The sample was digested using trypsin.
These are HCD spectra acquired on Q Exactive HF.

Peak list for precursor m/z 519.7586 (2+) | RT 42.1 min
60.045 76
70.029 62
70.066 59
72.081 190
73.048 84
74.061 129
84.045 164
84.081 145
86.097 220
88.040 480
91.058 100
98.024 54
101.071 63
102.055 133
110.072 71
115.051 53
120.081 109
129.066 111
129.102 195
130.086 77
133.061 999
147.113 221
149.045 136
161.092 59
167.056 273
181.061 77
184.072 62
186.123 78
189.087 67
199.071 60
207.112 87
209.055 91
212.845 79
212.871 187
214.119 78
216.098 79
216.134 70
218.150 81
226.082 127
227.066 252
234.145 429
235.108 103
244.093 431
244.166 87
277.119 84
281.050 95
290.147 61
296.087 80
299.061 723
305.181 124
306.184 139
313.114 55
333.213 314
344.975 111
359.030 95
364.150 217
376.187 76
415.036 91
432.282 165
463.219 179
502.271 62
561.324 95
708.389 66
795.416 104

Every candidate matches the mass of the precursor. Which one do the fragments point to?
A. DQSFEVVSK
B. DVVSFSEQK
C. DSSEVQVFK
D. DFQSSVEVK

Option A. The matched b and y ions number 8 for A, 1 for B, 1 for C and 2 for D.

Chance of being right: 0.99
Fragment assignments:
| m/z | ion |
|---|---|
| 88.04 | a1 |
| 244.09 | b2 |
| 234.15 | y2 |
| 333.21 | y3 |
| 227.07 | b2-NH3 |
| 147.11 | y1 |
| 364.15 | internal SFE |
| 129.10 | y1-H2O |
| 72.08 | V immonium |
| 463.22 | internal SFEV |
| 432.28 | y4 |
| 84.05 | E-H2O immonium |
| 84.08 | K-NH3 immonium |
| 102.06 | E immonium |
| 226.08 | b2-H2O |
| 120.08 | F immonium |
| 795.42 | y7 |
| 561.32 | y5 |
| 216.10 | a2 |
| 130.09 | y1-NH3 |
| 60.05 | S immonium |
| 376.19 | internal FEV |
| 216.13 | y2-H2O |
| 708.39 | y6 |
| 101.07 | Q immonium |
| 313.11 | b3-H2O |